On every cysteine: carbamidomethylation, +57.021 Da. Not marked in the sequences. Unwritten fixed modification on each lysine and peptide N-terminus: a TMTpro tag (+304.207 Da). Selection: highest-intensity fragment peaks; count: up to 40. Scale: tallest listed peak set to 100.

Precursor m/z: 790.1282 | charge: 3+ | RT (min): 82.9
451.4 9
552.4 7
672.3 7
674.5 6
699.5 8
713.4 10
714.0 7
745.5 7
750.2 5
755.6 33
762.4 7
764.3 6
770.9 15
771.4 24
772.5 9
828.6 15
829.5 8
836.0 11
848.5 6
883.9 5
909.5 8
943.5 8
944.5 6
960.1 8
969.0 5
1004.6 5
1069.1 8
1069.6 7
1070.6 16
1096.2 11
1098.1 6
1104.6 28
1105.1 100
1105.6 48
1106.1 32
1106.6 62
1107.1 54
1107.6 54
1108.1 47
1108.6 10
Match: GAGLAATFKDEFTK (confidence 90%)
Modified residues: only the fixed ones; Formula: C90[13C]21H177N19[15N]6O30; Bonds covered: 7 of 13; Source protein: Branched-chain amino acid ABC transporter, amino acid-binding protein (KY5_1964, A0A291Q5U5); Residues: 200-213; Specificity: one end was not made by the enzyme; Order taken from the database: G1-A5, T7-K9
Identified fragments: 451.4 (y1+) | 552.4 (y2+) | 674.5 (b5+) | 699.5 (y3+) | 713.4 (b9++) | 745.5 (b6+) | 771.4 (b10++) | 828.6 (y4+) | 829.5 (y4+ iso1) | 909.5 (b12++) | 943.5 (y5+)

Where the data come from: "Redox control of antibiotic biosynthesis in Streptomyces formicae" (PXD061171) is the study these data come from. The analysed material came from Streptomyces formicae. Sample conditions: material: whole-cell biomass; medium: SFM agar; time: 5 days growth. The digest was prepared with trypsin. MS/MS on Orbitrap Eclipse, fragmentation by CID. Low-resolution MS/MS; allow 0.5 m/z on fragment masses.